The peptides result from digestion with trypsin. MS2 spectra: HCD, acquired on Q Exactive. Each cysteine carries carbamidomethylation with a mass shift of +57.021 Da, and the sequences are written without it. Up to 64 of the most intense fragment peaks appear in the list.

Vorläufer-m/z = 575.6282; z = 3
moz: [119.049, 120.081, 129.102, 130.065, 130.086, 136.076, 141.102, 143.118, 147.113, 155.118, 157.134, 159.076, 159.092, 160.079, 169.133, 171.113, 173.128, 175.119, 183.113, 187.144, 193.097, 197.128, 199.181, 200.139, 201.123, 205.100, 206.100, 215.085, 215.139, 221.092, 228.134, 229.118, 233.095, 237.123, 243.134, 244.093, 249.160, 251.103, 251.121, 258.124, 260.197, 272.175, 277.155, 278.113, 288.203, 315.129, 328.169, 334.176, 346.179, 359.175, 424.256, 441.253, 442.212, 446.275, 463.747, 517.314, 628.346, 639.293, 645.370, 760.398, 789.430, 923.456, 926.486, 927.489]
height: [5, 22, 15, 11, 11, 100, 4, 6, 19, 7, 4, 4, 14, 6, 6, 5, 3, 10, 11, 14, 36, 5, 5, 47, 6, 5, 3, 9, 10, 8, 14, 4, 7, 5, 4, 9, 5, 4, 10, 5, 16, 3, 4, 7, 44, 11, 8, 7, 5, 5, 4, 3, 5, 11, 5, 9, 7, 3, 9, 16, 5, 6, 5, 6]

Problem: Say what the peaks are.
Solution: 136.08 = immonium Y; 200.14 = a2; 147.11 = y1; 260.20 = y2; 760.40 = y6; 129.10 = y1-H2O; 187.14 = internal TL-CO; 159.09 = immonium W; 228.13 = b2; 130.09 = y1-NH3; 315.13 = internal DQA; 446.28 = y3; 215.14 = internal TL; 215.09 = internal MT-H2O; 517.31 = y4; 244.09 = internal DQ; 645.37 = y5; 328.17 = internal LMT-H2O; 233.10 = internal MT; 628.35 = y5-NH3; 923.46 = y7; 359.18 = b3; 442.21 = b4-H2O; 258.12 = internal AW; 205.10 = internal MT-CO; 346.18 = internal LMT; 197.13 = internal TL-H2O; 159.08 = internal GT

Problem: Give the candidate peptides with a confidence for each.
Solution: NLMTLAGTYDQAWLK - 99%

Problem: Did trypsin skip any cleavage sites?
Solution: None.

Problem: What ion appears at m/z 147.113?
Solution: Peak m/z 147.113 -> y1: the last residue (K), charge 1+.